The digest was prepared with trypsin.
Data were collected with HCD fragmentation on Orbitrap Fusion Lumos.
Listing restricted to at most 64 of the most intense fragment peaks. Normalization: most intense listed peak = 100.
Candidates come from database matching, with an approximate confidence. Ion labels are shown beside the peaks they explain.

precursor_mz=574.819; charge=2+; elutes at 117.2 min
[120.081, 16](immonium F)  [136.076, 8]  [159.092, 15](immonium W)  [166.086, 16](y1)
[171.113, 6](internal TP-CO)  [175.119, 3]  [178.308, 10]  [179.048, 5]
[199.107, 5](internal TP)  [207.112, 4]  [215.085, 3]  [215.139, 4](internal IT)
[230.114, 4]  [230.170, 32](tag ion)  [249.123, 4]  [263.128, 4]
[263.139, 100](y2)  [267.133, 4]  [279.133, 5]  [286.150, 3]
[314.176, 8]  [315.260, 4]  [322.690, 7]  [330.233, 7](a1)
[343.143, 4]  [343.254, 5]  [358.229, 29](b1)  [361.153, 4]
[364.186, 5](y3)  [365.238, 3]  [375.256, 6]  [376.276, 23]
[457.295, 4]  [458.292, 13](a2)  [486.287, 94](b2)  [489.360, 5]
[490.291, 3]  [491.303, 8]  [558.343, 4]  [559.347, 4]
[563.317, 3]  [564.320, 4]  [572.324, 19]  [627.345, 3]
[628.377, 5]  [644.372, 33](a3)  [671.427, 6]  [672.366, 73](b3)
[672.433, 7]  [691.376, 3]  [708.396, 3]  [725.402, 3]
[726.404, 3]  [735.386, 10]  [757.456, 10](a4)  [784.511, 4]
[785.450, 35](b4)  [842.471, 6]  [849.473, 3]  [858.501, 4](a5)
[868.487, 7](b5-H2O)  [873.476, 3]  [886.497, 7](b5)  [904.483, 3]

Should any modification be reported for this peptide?
Yes. Reportable: a TMT 6/10/11-plex tag on the N-terminus.

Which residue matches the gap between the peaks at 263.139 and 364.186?
The interval measures 101.047 and matches threonine (T), residue mass 101.048.

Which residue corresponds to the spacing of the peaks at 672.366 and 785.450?
Gap: 113.084 | Match: leucine or isoleucine (L/I) | Residue mass: 113.084

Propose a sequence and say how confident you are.
(+229.16)-QQWITPF [98%]

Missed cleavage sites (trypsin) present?
Missed sites: 0.

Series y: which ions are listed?
y1, y2 and y3.